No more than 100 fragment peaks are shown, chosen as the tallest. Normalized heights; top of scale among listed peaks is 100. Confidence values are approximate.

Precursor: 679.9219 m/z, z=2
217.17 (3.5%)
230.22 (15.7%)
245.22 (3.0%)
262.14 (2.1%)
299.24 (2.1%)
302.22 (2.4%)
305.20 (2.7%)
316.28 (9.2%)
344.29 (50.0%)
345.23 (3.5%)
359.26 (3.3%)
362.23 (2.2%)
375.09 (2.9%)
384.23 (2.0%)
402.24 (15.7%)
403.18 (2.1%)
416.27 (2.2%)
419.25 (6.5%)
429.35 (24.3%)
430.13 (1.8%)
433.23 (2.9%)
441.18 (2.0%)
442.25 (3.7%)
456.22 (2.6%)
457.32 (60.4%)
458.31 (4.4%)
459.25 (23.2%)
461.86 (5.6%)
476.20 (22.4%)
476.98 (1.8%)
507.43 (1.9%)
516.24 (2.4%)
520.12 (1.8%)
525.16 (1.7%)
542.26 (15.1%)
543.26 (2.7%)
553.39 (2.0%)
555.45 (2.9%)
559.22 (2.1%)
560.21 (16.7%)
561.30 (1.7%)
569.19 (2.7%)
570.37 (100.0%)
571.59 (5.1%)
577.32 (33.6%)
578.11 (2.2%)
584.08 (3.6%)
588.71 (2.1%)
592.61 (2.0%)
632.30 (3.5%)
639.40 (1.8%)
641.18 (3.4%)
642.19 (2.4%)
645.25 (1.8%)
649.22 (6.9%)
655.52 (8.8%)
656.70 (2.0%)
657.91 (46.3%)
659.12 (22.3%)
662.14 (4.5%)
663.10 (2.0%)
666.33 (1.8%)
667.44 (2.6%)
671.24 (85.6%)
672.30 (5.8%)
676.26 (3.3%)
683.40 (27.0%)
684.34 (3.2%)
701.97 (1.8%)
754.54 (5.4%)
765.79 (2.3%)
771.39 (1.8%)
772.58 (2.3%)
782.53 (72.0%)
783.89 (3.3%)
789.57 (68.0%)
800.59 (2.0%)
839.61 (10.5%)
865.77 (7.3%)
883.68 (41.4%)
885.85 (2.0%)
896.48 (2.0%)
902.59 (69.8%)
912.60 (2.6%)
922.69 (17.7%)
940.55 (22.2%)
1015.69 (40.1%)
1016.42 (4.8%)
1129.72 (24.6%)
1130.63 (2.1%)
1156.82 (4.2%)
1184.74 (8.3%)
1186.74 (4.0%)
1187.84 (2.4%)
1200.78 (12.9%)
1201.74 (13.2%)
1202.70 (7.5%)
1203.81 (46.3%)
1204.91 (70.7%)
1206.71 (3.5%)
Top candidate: [+229.1629]-NLLLVTGPFR
Match confidence: 0.99
Mass error: +0.6 ppm
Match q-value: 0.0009
Source protein: 60S ribosomal protein L6-B (PAPYR_9642, A0ABQ8UDH0)
Position in protein: 30-39
Species: Paratrimastix pyriformis
Measured neutral mass: 1357.829 Da
Specificity: one end was not made by the enzyme
Stretches of unproven order: P8-F9
Fragment assignments: 419.25 = y3; 476.20 = y4; 577.32 = y5; 676.26 = y6; 789.57 = y7; 902.59 = y8; 1015.69 = y9; 344.29 = b1; 457.32 = b2; 570.37 = b3; 683.40 = b4; 782.53 = b5; 883.68 = b6; 940.55 = b7; 1184.74 = b9; 305.20 = y2-NH3; 402.24 = y3-NH3; 459.25 = y4-NH3; 559.22 = y5-H2O; 560.21 = y5-NH3; 553.39 = b3-NH3; 922.69 = b7-H2O; 316.28 = a1; 429.35 = a2; 542.26 = a3; 655.52 = a4; 671.24 = prec-H2O^2; 403.18 = y3-NH3 isotope; 561.30 = y5-NH3 isotope; 684.34 = b4 isotope

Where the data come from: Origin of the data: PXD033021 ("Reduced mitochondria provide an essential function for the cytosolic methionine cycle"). The sample under study is from Paratrimastix pyriformis. Conditions of this sample: material: cells; tmt channels: differential centrifugation subcellular fractions (LOPIT). Protein digestion was performed with trypsin. How were the spectra acquired? On Orbitrap Fusion, using CID. Fragment masses are of low resolution, good to about 0.5 m/z.